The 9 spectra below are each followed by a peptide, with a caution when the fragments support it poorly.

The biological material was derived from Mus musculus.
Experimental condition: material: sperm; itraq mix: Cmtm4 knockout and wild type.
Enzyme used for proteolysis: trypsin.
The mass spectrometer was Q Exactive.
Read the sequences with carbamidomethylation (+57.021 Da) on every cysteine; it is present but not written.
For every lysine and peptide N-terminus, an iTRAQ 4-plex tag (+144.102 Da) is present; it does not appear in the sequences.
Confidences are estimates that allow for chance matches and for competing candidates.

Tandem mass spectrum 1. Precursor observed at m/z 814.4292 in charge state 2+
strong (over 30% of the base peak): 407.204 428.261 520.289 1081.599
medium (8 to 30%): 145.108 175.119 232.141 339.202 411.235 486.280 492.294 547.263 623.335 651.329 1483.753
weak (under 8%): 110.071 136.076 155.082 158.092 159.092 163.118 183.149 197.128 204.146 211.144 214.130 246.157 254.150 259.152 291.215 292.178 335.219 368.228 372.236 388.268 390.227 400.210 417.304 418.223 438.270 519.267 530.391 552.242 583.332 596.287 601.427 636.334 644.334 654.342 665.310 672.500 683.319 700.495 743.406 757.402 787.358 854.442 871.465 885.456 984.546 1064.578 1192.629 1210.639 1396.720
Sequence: SWEPLQVSEPGVR
ID confidence: 99%
Annotation: [(145.11, "cleaved tag"), (158.09, "y1-NH3"), (159.09, "W immonium"), (175.12, "y1"), (204.15, "a1"), (232.14, "b1"), (254.15, "internal-PGV"), (339.20, "internal-PLQ"), (390.23, "a2"), (400.21, "b2-H2O"), (411.24, "y4-NH3"), (418.22, "b2"), (428.26, "y4"), (438.27, "internal-PLQV"), (519.27, "a3"), (547.26, "b3"), (644.33, "y6"), (654.34, "internal-PLQVSE"), (743.41, "y7"), (757.40, "b5"), (854.44, "y8-NH3"), (871.47, "y8"), (885.46, "b6"), (1064.58, "y10-NH3"), (1081.60, "y10"), (1192.63, "y11-H2O"), (1210.64, "y11"), (1396.72, "y12")]

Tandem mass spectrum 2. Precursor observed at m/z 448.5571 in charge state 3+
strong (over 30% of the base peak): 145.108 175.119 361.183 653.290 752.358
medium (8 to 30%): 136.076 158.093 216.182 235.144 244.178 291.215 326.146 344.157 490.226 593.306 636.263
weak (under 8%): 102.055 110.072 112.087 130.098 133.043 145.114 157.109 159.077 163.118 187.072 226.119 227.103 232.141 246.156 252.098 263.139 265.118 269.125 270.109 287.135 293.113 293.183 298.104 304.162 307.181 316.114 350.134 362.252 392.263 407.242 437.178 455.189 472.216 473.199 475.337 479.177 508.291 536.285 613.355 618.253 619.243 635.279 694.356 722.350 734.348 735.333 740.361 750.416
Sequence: EMQNLSQHGR
ID confidence: 40%
Annotation: [(102.06, "E immonium"), (110.07, "H immonium"), (112.09, "R-NH3 immonium"), (145.11, "cleaved tag"), (157.11, "y1-H2O"), (158.09, "y1-NH3"), (175.12, "y1"), (232.14, "y2"), (246.16, "a1")]

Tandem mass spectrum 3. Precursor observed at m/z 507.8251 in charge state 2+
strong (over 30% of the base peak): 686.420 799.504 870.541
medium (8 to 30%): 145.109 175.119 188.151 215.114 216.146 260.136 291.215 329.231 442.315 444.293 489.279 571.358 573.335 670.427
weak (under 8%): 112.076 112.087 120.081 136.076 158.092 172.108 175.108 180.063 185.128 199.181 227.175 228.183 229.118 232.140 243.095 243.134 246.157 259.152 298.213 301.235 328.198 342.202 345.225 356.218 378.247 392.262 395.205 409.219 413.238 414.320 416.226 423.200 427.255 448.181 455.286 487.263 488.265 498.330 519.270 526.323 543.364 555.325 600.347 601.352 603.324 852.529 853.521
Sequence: ALLEVLGR
ID confidence: 99%
Annotation: [(112.09, "R-NH3 immonium"), (145.11, "cleaved tag"), (158.09, "y1-NH3"), (175.12, "y1"), (188.15, "a1"), (199.18, "internal-LL-CO"), (215.11, "y2-NH3"), (216.15, "b1"), (227.18, "internal-LL"), (229.12, "internal-EV"), (232.14, "y2"), (243.13, "internal-LE"), (301.24, "a2"), (328.20, "y3-NH3"), (329.23, "b2"), (342.20, "internal-LEV"), (345.23, "y3"), (356.22, "internal-LLE"), (414.32, "a3"), (442.32, "b3"), (444.29, "y4"), (455.29, "internal-LLEV"), (543.36, "a4"), (555.33, "y5-H2O"), (571.36, "b4"), (573.34, "y5"), (670.43, "b5"), (686.42, "y6"), (799.50, "y7")]

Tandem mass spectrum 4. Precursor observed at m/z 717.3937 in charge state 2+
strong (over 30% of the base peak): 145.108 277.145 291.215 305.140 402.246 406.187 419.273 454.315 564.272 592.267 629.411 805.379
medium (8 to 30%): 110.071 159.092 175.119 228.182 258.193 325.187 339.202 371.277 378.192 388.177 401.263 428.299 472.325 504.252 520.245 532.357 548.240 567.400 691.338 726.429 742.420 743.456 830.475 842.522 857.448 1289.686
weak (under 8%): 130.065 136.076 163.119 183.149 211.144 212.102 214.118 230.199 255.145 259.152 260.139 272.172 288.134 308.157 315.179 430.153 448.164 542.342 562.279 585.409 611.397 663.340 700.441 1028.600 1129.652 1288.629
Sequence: CTWVNPLQK
ID confidence: 99%
Annotation: [(145.11, "cleaved tag"), (159.09, "W immonium"), (183.15, "internal-PL-CO"), (211.14, "internal-PL"), (212.10, "internal-NP"), (214.12, "internal-VN"), (260.14, "internal-TW-CO"), (277.15, "a1"), (288.13, "internal-TW"), (291.22, "y1"), (305.14, "b1"), (325.19, "internal-NPL"), (339.20, "internal-PLQ"), (378.19, "a2"), (388.18, "b2-H2O"), (401.26, "y2-H2O"), (402.25, "y2-NH3"), (406.19, "b2"), (419.27, "y2"), (532.36, "y3"), (564.27, "a3"), (592.27, "b3"), (611.40, "y4-H2O"), (629.41, "y4"), (663.34, "a4"), (691.34, "b4"), (726.43, "y5-NH3"), (743.46, "y5"), (805.38, "b5"), (842.52, "y6"), (1028.60, "y7"), (1129.65, "y8")]

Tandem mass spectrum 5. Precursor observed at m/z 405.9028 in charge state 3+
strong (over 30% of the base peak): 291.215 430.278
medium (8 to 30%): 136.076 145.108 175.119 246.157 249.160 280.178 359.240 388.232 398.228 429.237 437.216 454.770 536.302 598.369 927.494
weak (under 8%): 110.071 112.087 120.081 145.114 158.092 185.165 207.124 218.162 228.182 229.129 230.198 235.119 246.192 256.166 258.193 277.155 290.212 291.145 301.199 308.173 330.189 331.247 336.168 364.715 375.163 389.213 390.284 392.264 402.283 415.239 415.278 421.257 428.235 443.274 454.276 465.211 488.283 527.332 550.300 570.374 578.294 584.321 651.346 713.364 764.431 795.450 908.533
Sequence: LYINNYK
ID confidence: 55%
Annotation: [(136.08, "Y immonium"), (145.11, "cleaved tag"), (230.20, "a1"), (258.19, "b1"), (291.22, "y1"), (398.23, "y5²⁺"), (421.26, "b2"), (454.28, "y2"), (795.45, "y5")]

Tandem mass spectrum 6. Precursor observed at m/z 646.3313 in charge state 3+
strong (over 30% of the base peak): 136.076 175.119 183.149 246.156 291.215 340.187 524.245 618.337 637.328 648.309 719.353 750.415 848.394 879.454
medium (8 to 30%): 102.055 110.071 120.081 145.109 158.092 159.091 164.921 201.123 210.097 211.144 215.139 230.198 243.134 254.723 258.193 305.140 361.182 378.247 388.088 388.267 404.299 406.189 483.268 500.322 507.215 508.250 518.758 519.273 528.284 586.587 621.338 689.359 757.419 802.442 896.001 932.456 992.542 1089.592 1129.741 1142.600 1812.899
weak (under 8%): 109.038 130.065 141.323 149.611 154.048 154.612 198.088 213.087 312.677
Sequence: CTIEAEPLEIIYDAR
ID confidence: 99%
Annotation: [(102.06, "E immonium"), (136.08, "Y immonium"), (145.11, "cleaved tag"), (158.09, "y1-NH3"), (175.12, "y1"), (183.15, "internal-PL-CO"), (211.14, "internal-PL"), (215.14, "internal-TI"), (243.13, "internal-IE"), (246.16, "y2"), (305.14, "b1"), (340.19, "internal-EPL"), (361.18, "y3"), (406.19, "b2"), (507.22, "y4-NH3"), (519.27, "b3"), (524.25, "y4"), (637.33, "y5"), (648.31, "b4"), (719.35, "b5"), (750.42, "y6"), (848.39, "b6"), (879.45, "y7"), (992.54, "y8"), (1089.59, "y9")]

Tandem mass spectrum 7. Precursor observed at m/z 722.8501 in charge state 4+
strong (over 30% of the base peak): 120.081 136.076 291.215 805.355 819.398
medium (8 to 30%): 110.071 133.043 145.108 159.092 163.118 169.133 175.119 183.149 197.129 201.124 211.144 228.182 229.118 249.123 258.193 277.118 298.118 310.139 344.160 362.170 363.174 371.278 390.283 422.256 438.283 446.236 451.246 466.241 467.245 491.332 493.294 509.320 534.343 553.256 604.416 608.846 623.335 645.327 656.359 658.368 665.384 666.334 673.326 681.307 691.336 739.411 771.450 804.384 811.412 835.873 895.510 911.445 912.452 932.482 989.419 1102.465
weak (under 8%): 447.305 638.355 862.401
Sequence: FCTLLGGTTADAMCPILEFEADRR
ID confidence: 60%
Annotation: [(120.08, "F immonium"), (133.04, "C(cam) immonium"), (145.11, "cleaved tag"), (175.12, "y1"), (553.26, "b3"), (623.34, "y10²⁺"), (666.33, "b4"), (804.38, "y13²⁺")]

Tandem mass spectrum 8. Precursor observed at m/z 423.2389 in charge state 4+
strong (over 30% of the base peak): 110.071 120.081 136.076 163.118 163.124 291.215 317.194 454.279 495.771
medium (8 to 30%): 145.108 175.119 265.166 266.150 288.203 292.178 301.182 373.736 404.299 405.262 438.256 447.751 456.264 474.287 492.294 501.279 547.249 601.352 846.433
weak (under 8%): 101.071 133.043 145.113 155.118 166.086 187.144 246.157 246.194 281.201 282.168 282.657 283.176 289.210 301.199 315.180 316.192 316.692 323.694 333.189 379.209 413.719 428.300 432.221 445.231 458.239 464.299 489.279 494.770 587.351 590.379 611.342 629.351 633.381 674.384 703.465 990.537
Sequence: TKDIEDVFYK
ID confidence: 99%
Annotation: [(120.08, "F immonium"), (136.08, "Y immonium"), (145.11, "cleaved tag"), (246.16, "b1"), (291.22, "y1"), (317.19, "b3²⁺"), (373.74, "b4²⁺"), (438.26, "b5²⁺"), (454.28, "y2"), (495.77, "b6²⁺"), (601.35, "y3"), (633.38, "b3"), (990.54, "b6")]

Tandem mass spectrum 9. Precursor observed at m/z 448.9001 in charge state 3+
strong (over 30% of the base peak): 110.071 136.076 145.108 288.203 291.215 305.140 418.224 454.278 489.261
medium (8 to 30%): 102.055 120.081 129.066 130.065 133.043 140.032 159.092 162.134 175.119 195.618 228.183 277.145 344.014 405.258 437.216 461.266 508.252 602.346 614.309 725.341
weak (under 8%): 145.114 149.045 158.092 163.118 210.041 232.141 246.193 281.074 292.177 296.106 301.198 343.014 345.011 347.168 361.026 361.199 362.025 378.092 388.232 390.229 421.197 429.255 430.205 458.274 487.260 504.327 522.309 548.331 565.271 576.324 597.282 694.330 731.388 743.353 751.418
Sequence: CIAIECYK
ID confidence: 99%
Annotation: [(102.06, "E immonium"), (133.04, "C(cam) immonium"), (136.08, "Y immonium"), (145.11, "cleaved tag"), (277.15, "a1"), (291.22, "y1"), (305.14, "b1"), (390.23, "a2"), (418.22, "b2"), (454.28, "y2"), (461.27, "a3"), (489.26, "b3"), (597.28, "y3-NH3"), (602.35, "b4"), (614.31, "y3"), (725.34, "y4-H2O"), (731.39, "b5"), (743.35, "y4")]